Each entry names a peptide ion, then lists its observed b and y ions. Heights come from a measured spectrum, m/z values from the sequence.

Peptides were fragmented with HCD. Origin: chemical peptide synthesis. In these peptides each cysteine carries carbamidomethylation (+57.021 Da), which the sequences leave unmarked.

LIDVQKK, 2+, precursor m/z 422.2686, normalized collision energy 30
147.113, 11 <y1> | 227.175, 14 <b2> | 275.208, 2 <y2> |
342.202, 2 <b3> | 365.727, 2 <y6²⁺> | 502.335, 18 <y4> |
617.362, 100 <y5> | 730.446, 60 <y6>

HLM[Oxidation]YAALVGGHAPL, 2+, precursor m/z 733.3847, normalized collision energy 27
229.155, 38 <y2> | 251.150, 23 <b2> | 300.192, 8 <y3> |
398.186, 3 <b3> | 437.251, 2 <y4> | 494.272, 1 <y5> |
551.294, 7 <y6> | 561.249, 3 <b4> | 583.792, 80 <b11²⁺> |
619.311, 100 <b12²⁺> | 632.286, 4 <b5> | 650.362, 3 <y7> |
667.837, 1 <b13²⁺> | 703.323, 5 <b6> | 763.446, 2 <y8> |
816.407, 7 <b7> | 834.483, 3 <y9> | 905.520, 2 <y10> |
915.476, 9 <b8> | 972.497, 3 <b9> | 1029.519, 14 <b10> |
1068.584, 4 <y11> | 1166.578, 6 <b11> | 1215.619, 11 <y12> |
1237.615, 16 <b12> | 1328.703, 2 <y13>

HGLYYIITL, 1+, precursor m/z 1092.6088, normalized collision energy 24
195.088, 2 <b2> | 308.172, 5 <b3> | 471.235, 13 <b4> |
634.298, 28 <b5> | 747.382, 79 <b6> | 785.444, 2 <y6> |
860.466, 100 <b7> | 898.528, 1 <y7> | 961.514, 48 <b8>

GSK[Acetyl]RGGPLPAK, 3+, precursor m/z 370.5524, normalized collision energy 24
145.061, 11 <b2> | 147.113, 27 <y1> | 158.105, 6 <y3²⁺> |
218.150, 13 <y2> | 236.137, 4 <b4²⁺> | 263.173, 18 <y5²⁺> |
264.648, 7 <b5²⁺> | 291.684, 2 <y6²⁺> | 293.159, 11 <b6²⁺> |
315.203, 100 <y3> | 341.685, 20 <b7²⁺> | 398.245, 24 <y8²⁺> |
428.287, 14 <y4> | 446.754, 9 <b9²⁺> | 471.267, 5 <b4> |
482.272, 4 <b10²⁺> | 483.298, 85 <y9²⁺> | 525.340, 18 <y5> |
526.814, 16 <y10²⁺> | 528.289, 9 <b5> | 582.361, 3 <y6> |
585.310, 31 <b6> | 639.382, 4 <y7> | 795.447, 13 <b8>

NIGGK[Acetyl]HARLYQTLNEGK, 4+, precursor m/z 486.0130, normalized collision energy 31
147.113, 28 <y1> | 204.134, 50 <y2> | 228.134, 20 <b2> |
285.156, 16 <b3> | 333.177, 6 <y3> | 447.220, 46 <y4> |
477.256, 3 <y12³⁺> | 552.965, 6 <y14³⁺> | 560.304, 23 <y5> |
571.973, 100 <y15³⁺> | 609.667, 6 <y16³⁺> | 611.333, 12 <y10²⁺> |
640.847, 4 <b11²⁺> | 646.852, 24 <y11²⁺> | 661.352, 19 <y6> |
691.370, 13 <b12²⁺> | 715.381, 42 <y12²⁺> | 720.379, 11 <b7> |
789.410, 4 <y7> | 857.455, 11 <y15²⁺> | 952.473, 4 <y8>

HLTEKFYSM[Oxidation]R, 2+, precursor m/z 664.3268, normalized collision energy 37
175.119, 13 <y1> | 251.150, 100 <b2> | 352.198, 4 <b3> |
481.241, 4 <b4> | 539.255, 2 <y8²⁺> | 572.250, 3 <y4> |
609.336, 2 <b5> | 719.318, 8 <y5> | 847.413, 4 <y6> |
976.456, 3 <y7> | 1077.503, 16 <y8> | 1190.587, 2 <y9>

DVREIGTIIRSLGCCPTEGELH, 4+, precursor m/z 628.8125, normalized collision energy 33
156.077, 100 <y1> | 215.103, 2 <b2> | 269.161, 31 <y2> |
335.680, 1 <b6²⁺> | 371.204, 2 <b3> | 386.203, 5 <b7²⁺> |
391.688, 50 <y7²⁺> | 398.203, 4 <y3> | 442.745, 2 <b8²⁺> |
455.225, 35 <y4> | 470.940, 4 <b13³⁺> | 471.703, 6 <y8²⁺> |
500.246, 4 <b4> | 524.284, 2 <b14³⁺> | 577.338, 8 <b10²⁺> |
584.267, 21 <y5> | 613.330, 4 <b5> | 620.854, 6 <b11²⁺> |
643.661, 2 <b17³⁺> | 670.352, 5 <b6> | 671.668, 3 <y18³⁺> |
677.396, 15 <b12²⁺> | 685.315, 15 <y6> | 705.907, 43 <b13²⁺> |
771.400, 10 <b7> | 782.368, 36 <y7> | 785.922, 55 <b14²⁺> |
865.937, 30 <b15²⁺> | 884.484, 4 <b8> | 942.399, 1 <y8> |
964.988, 1 <b17²⁺>

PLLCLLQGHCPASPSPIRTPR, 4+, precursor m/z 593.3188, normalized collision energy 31
175.119, 2 <y1> | 211.144, 40 <b2> | 272.172, 2 <y2> |
324.228, 9 <b3> | 393.560, 2 <y11³⁺> | 446.903, 3 <y12³⁺> |
462.275, 6 <y8²⁺> | 484.259, 6 <b4> | 492.589, 6 <y13³⁺> |
505.791, 5 <y9²⁺> | 511.597, 5 <y14³⁺> | 516.787, 6 <b9²⁺> |
541.309, 5 <y10²⁺> | 554.283, 5 <y15³⁺> | 589.836, 100 <y11²⁺> |
591.977, 13 <y16³⁺> | 596.802, 7 <b10²⁺> | 597.343, 7 <b5> |
629.672, 16 <y17³⁺> | 669.851, 40 <y12²⁺> | 683.016, 42 <y18³⁺> |
720.710, 59 <y19³⁺> | 738.380, 15 <y13²⁺> | 758.405, 19 <y20³⁺> |
766.891, 38 <y14²⁺> | 830.920, 28 <y15²⁺> | 838.486, 2 <b7> |
887.462, 22 <y16²⁺> | 895.507, 2 <b8> | 944.005, 15 <y17²⁺> |
1024.020, 6 <y18²⁺> | 1032.566, 2 <b9>

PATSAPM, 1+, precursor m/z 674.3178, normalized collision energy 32
150.058, 6 <y1> | 169.097, 20 <b2> | 357.177, 32 <b4> |
428.214, 4 <b5> | 506.228, 100 <y5> | 525.267, 10 <b6> |
577.265, 14 <y6>

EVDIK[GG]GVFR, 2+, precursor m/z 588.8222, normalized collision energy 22
175.119, 17 <y1> | 229.118, 23 <b2> | 322.187, 31 <y2> |
344.145, 18 <b3> | 360.711, 7 <y5²⁺> | 417.253, 22 <y6²⁺> |
421.256, 6 <y3> | 457.229, 15 <b4> | 474.767, 65 <y7²⁺> |
478.277, 100 <y4> | 524.301, 11 <y8²⁺> | 699.367, 23 <b5> |
720.415, 80 <y5> | 756.389, 2 <b6> | 833.499, 19 <y6> |
855.457, 11 <b7> | 948.526, 74 <y7> | 1002.525, 8 <b8>

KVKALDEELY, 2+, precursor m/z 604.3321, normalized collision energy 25
182.081, 47 <y1> | 228.171, 7 <b2> | 295.165, 36 <y2> |
328.211, 2 <b6²⁺> | 356.266, 6 <b3> | 392.732, 3 <b7²⁺> |
424.208, 2 <y3> | 427.303, 4 <b4> | 457.253, 47 <b8²⁺> |
513.795, 100 <b9²⁺> | 540.387, 13 <b5> | 553.250, 2 <y4> |
655.414, 10 <b6> | 784.456, 8 <b7> | 913.499, 60 <b8> |
980.494, 5 <y8> | 1026.583, 33 <b9> | 1079.562, 4 <y9>

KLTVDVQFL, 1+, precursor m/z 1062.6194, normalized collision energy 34
132.102, 5 <y1> | 242.186, 21 <b2> | 343.234, 21 <b3> |
442.302, 52 <b4> | 557.329, 100 <b5> | 656.398, 82 <b6> |
784.456, 42 <b7> | 931.525, 35 <b8>

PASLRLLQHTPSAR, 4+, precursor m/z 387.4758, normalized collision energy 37
169.097, 8 <b2> | 175.119, 30 <y1> | 215.624, 16 <y4²⁺> |
246.156, 8 <y2> | 256.129, 6 <b3> | 263.161, 5 <b5²⁺> |
319.703, 5 <b6²⁺> | 333.188, 29 <y3> | 376.245, 5 <b7²⁺> |
430.241, 100 <y4> | 440.274, 3 <b8²⁺> | 460.269, 2 <y12³⁺> |
525.314, 7 <b5> | 531.289, 9 <y5> | 638.398, 7 <b6> |
668.347, 3 <y6> | 751.482, 13 <b7> | 879.541, 14 <b8>

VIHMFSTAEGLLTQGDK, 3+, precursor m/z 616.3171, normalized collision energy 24
147.113, 4 <y1> | 213.160, 1 <b2> | 262.140, 3 <y2> |
274.637, 2 <y5²⁺> | 319.161, 17 <y3> | 331.179, 12 <y6²⁺> |
350.219, 5 <b3> | 387.721, 6 <y7²⁺> | 408.707, 3 <b7²⁺> |
416.232, 5 <y8²⁺> | 444.226, 7 <b8²⁺> | 447.220, 18 <y4> |
480.753, 4 <y9²⁺> | 481.259, 6 <b4> | 508.747, 8 <b9²⁺> |
516.272, 2 <y10²⁺> | 537.258, 21 <b10²⁺> | 548.267, 90 <y5> |
593.800, 13 <b11²⁺> | 610.312, 8 <y12²⁺> | 628.328, 9 <b5> |
650.342, 2 <b12²⁺> | 661.352, 100 <y6> | 700.866, 3 <b13²⁺> |
715.360, 7 <b6> | 774.436, 19 <y7> | 816.407, 9 <b7> |
817.896, 1 <y15²⁺> | 831.457, 66 <y8> | 887.444, 19 <b8> |
960.500, 23 <y9> | 1016.487, 14 <b9> | 1031.537, 4 <y10> |
1073.508, 52 <b10> | 1186.593, 16 <b11>